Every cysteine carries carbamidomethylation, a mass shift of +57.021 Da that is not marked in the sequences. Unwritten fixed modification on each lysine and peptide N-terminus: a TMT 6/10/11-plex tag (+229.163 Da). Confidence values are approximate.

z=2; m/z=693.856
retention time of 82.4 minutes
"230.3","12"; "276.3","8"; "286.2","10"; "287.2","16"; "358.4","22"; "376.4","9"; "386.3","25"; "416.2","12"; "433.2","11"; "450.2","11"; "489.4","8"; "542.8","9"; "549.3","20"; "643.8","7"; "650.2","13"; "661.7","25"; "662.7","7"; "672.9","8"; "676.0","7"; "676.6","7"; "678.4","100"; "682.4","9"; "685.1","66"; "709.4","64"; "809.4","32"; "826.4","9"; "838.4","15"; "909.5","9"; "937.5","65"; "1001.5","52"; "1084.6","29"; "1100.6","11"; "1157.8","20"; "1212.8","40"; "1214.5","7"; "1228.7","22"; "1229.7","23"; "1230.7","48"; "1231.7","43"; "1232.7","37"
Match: GVYEMQFQR
Confidence: 0.99
Share of listed intensity explained: 63%
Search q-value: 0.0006
Protein match: RNA helicase (PAPYR_8073, A0ABQ8UBL3)
Location: 36-44
Observed mass: 1385.697 Da
Residues the ladder does not order: none
Peak annotations: 286.2 is y(2)-NH3; 287.2 is b(1); 358.4 is a(2); 386.3 is b(2); 433.2 is y(3)-NH3; 450.2 is y(3); 549.3 is b(3); 678.4 is b(4); 685.1 is precursor-H2O^2; 709.4 is y(5); 809.4 is b(5); 838.4 is y(6); 909.5 is a(6); 937.5 is b(6); 1001.5 is y(7); 1084.6 is b(7); 1100.6 is y(8); 1212.8 is b(8)

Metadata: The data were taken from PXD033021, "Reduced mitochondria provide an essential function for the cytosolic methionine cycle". Sample species: Paratrimastix pyriformis. Sample details: material: cells; tmt channels: differential centrifugation subcellular fractions (LOPIT). enzyme=trypsin. MS/MS on Orbitrap Fusion, fragmentation by CID. The fragment scans are low resolution (about ±0.5 m/z).